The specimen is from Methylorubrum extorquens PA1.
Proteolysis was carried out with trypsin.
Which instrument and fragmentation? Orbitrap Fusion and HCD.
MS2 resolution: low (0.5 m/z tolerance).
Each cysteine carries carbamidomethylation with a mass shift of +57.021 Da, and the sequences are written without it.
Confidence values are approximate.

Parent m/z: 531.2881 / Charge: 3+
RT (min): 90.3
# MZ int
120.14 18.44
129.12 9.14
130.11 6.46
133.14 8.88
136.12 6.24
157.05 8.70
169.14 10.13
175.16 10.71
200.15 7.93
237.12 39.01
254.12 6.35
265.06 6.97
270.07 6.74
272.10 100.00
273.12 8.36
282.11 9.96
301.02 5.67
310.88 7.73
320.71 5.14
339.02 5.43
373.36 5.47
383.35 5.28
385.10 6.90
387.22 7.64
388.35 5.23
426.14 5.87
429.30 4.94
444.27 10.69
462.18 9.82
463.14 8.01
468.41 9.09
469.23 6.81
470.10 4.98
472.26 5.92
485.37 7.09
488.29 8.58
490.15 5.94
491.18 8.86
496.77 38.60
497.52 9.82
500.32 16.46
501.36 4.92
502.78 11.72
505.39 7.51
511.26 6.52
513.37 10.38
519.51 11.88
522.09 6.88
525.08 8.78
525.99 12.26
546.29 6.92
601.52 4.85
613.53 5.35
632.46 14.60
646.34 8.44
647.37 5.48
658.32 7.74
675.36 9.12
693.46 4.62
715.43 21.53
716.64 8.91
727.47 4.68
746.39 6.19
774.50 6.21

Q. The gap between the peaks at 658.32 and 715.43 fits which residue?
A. That is a gap of 57.11, so it matches glycine (G) (residue mass 57.02).

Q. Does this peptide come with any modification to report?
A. No.

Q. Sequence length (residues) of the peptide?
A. The peptide has 15 residues.

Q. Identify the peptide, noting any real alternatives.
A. TYPAIFALGGLTDPR (prob. 0.99)

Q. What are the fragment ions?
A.
- 120.14: immonium F
- 136.12: immonium Y
- 157.05: y1-H2O
- 175.16: y1
- 237.12: a2
- 265.06: b2
- 272.10: y2
- 387.22: y3
- 488.29: y4
- 546.29: b5
- 658.32: y6
- 675.36: b6-H2O
- 693.46: b6
- 715.43: y7

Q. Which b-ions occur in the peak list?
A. b2, b5 and b6.

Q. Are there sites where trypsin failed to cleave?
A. Zero.